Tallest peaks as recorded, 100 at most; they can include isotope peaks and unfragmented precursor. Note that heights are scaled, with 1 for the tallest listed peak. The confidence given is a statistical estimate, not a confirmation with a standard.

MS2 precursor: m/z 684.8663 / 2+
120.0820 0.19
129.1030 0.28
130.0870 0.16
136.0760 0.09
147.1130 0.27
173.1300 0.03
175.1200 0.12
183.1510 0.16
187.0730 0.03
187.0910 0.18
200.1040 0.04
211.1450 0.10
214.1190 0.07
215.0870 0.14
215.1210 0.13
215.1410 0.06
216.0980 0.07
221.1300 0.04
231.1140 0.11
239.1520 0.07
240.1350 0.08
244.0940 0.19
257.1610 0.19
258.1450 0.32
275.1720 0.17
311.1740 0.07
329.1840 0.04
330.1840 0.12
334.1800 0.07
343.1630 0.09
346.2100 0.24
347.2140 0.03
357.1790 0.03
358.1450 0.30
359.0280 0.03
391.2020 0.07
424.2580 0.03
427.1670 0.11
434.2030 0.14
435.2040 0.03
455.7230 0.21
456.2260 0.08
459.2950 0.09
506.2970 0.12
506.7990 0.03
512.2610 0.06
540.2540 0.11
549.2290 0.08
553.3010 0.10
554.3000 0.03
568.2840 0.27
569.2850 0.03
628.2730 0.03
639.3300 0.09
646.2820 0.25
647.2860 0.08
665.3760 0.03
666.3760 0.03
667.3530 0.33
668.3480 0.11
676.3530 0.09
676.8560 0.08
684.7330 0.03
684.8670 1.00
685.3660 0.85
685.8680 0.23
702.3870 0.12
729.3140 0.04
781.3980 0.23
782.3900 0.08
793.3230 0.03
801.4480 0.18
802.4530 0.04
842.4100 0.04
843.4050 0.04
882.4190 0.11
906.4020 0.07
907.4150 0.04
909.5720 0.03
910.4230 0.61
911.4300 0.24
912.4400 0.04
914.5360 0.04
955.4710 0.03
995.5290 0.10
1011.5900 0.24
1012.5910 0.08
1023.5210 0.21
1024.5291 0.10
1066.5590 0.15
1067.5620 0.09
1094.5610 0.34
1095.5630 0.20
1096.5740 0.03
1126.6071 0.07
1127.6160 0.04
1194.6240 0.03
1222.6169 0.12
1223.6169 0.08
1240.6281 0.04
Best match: M(ox)ID(-h2o)PIVNELAQK
Conf.: 70%
Competing matches: anything else (prob. 30%)
Neutral mass: 1367.718 Da
What each peak is:
- y1-H2O, 129.1030
- y1-NH3, 130.0870
- y1, 147.1130
- int. PI-CO, 183.1510
- int. AQ, 200.1040
- int. PI, 211.1450
- int. VN, 214.1190
- int. NE-CO, 216.0980
- int. NE, 244.0940
- y2-H2O, 257.1610
- y2-NH3, 258.1450
- y2, 275.1720
- y3-NH3, 329.1840
- int. VNE, 343.1630
- y3, 346.2100
- y3 iso1, 347.2140
- int. NEL, 357.1790
- b3, 358.1450
- b4-CH4SO, 391.2020
- int. PIVN, 424.2580
- y4, 459.2950
- y9^2+, 506.2970
- y9^2+ iso1, 506.7990
- int. PIVNE, 553.3010
- int. PIVNE iso1, 554.3000
- b5, 568.2840
- b5 iso1, 569.2850
- b6, 667.3530
- p-NH3^2+, 676.3530
- p-NH3^2+ iso1, 676.8560
- p^2+, 684.8670
- p^2+ iso1, 685.3660
- p^2+ iso2, 685.8680
- y6, 702.3870
- b7, 781.3980
- y7, 801.4480
- y7 iso1, 802.4530
- y8, 914.5360
- a9, 995.5290
- y9, 1011.5900
- y9 iso1, 1012.5910
- b9, 1023.5210
- b9 iso1, 1024.5291
- a10, 1066.5590
- a10 iso1, 1067.5620
- b10, 1094.5610
- b10 iso1, 1095.5630
- b10 iso2, 1096.5740
- a11, 1194.6240
- b11, 1222.6169
- b11 iso1, 1223.6169

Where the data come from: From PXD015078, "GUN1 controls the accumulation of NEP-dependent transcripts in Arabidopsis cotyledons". Organism of origin: Arabidopsis thaliana. Soluble proteins from ground 6 DAS seedlings in HEPES buffer, short SDS-PAGE, in-gel trypsin digestion; nanoLC on a 40 cm C18 column, 60 min gradient, Q Exactive HF DDA (top 30). For digestion, trypsin was used.